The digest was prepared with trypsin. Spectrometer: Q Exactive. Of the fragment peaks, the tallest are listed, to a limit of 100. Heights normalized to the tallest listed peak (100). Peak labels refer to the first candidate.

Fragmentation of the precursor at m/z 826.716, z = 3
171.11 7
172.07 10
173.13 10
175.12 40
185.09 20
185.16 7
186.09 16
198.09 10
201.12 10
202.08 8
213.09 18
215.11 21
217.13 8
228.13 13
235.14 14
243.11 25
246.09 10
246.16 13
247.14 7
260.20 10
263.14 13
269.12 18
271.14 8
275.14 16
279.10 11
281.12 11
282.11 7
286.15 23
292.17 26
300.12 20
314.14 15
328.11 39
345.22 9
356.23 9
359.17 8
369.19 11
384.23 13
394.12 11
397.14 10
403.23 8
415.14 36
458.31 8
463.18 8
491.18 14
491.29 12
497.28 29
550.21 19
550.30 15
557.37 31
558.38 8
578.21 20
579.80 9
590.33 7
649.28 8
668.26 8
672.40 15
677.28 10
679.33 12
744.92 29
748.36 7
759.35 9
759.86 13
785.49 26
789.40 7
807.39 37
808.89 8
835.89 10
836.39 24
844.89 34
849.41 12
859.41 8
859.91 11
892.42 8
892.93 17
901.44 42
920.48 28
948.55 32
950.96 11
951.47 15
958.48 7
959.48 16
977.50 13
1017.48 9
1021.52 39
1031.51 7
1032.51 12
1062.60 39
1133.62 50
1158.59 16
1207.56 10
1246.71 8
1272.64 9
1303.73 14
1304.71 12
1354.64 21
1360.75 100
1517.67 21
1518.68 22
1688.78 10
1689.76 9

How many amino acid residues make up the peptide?
The peptide has 21 residues.

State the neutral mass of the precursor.
M = (m/z − 1.00728) × 3 = 2477.126 Da.

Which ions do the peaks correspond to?
175.12: y1, 185.09: b2, 282.11: b3-H2O, 286.15: y2-H2O, 300.12: b3, 328.11: int PDD, 394.12: int DDY, 397.14: b4-H2O, 403.23: y3, 415.14: b4, 550.21: a5, 550.30: y4, 578.21: b5, 579.80: y9++, 649.28: a6, 677.28: b6, 679.33: y5, 789.40: y6-H2O, 807.39: y6, 835.89: y14-H2O++, 836.39: b15++, 844.89: y14++, 892.42: y15-H2O++, 892.93: y15-NH3++, 901.44: y15++, 920.48: y7, 950.96: y16++, 951.47: y16++ isotope, 1021.52: y8, 1032.51: y17++, 1158.59: y9, 1272.64: y10, 1688.78: y14

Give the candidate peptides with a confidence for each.
SPDDYVIGTEENHTIQEFVER - 99%
Likely co-fragmented peptide: AGGGAMNSLTVYFDDKTNMDQLK, 3+, precursor 826.05. Ions: 186.09: b3, 243.11: b4, 260.20: y2, 314.14: b5, 748.36: y6, 849.41: y7, 977.50: y8, 1207.56: y10